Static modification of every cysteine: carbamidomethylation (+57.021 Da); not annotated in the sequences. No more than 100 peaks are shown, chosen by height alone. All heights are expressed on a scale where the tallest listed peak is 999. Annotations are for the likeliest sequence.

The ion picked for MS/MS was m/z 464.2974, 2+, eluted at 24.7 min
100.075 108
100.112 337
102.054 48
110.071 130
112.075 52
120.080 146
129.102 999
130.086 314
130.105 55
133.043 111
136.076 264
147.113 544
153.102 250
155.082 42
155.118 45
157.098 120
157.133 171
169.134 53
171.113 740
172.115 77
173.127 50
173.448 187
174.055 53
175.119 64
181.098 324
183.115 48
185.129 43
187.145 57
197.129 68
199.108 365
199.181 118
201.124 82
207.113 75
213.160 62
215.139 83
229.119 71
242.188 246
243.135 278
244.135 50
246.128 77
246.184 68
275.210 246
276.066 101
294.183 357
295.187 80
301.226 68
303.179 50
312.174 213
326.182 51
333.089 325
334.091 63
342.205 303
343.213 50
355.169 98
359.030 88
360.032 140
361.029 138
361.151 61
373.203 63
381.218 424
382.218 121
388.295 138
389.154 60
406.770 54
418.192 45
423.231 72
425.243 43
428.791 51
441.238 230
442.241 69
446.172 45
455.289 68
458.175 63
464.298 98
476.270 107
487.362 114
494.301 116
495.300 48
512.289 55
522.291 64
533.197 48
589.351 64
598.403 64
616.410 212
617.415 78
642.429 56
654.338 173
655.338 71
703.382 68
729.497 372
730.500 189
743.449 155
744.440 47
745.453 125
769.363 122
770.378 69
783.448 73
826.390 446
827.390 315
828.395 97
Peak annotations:
m/z 129.10: y1-H2O
m/z 171.11: a2
m/z 147.11: y1
m/z 729.50: y6
m/z 199.11: b2
m/z 294.18: b3-H2O
m/z 181.10: b2-H2O
m/z 130.09: y1-NH3
m/z 342.21: internal-LEV
m/z 275.21: y2
m/z 441.24: b4
m/z 616.41: y5
m/z 730.50: y6 isotope
m/z 388.30: y3
m/z 487.36: y4
m/z 464.30: p^2+
m/z 295.19: b3-H2O isotope
m/z 617.42: y5 isotope
m/z 172.12: a2 isotope
m/z 423.23: b4-H2O
m/z 442.24: b4 isotope
m/z 455.29: p-H2O^2+
m/z 522.29: b5-H2O
m/z 598.40: y5-H2O
m/z 130.11: y1-H2O isotope
m/z 406.77: y7-H2O^2+
m/z 102.05: imm(E)
Proposed sequence: [+26.0157]-ATLEVLKK
Confidence: leaning, 80%
Other candidates: none of these - doubtful, 20%
Measured neutral mass: 926.580 Da

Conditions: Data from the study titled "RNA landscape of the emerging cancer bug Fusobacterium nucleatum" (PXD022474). Organism of origin: Fusobacterium nucleatum subsp. nucleatum ATCC 23726. Sample conditions: strain: ATCC 23726. The protein sample was treated with trypsin for digestion. For these measurements the instrument was Orbitrap Fusion and fragmentation was done by HCD.